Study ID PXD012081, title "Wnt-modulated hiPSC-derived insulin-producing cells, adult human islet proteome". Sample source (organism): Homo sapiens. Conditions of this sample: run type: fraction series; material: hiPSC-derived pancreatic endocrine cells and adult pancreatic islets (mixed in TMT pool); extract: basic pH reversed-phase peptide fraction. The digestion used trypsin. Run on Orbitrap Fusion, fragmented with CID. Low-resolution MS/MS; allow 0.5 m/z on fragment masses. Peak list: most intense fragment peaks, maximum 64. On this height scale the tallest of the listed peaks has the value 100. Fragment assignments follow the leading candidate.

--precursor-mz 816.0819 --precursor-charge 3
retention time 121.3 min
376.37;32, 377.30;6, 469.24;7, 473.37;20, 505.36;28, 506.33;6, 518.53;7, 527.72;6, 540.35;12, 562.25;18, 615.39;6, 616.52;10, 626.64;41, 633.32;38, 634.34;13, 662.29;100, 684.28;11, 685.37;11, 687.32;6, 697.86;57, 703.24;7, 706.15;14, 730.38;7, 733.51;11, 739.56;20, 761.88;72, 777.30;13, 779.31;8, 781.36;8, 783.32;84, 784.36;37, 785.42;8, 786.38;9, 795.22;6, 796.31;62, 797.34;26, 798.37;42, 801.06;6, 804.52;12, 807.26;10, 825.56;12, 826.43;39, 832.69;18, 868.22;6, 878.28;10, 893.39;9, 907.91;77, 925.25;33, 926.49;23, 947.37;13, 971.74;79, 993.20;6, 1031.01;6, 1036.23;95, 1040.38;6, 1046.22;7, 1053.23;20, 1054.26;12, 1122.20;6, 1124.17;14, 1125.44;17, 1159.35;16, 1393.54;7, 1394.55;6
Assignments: 376.37 is y1 | 505.36 is y2 | 633.32 is y3 | 796.31 is y4 | 925.25 is y5 | 1053.23 is y6 | 832.69 is y12++ | 947.37 is y14++ | 684.28 is b4 | 783.32 is b5 | 562.25 is b8++ | 626.64 is b9++ | 662.29 is b10++ | 1393.54 is b11 | 761.88 is b12++ | 907.91 is b14++ | 971.74 is b15++ | 1036.23 is b16++ | 615.39 is y3-H2O | 779.31 is y4-NH3 | 377.30 is y1 13C | 506.33 is y2 13C | 634.34 is y3 13C | 784.36 is b5 13C | 797.34 is y4 13C | 1054.26 is y6 13C | 1394.55 is b11 13C
Top hit: [+229.1629]-DHAMVPLEEAAQEYQEK[+229.1629] - almost certain, 99%
Formula: C101[13C]8H170N24[15N]2O35S; Theoretical neutral mass: 2445.2252 Da; Share of listed intensity explained: 66%; Taxon: Homo sapiens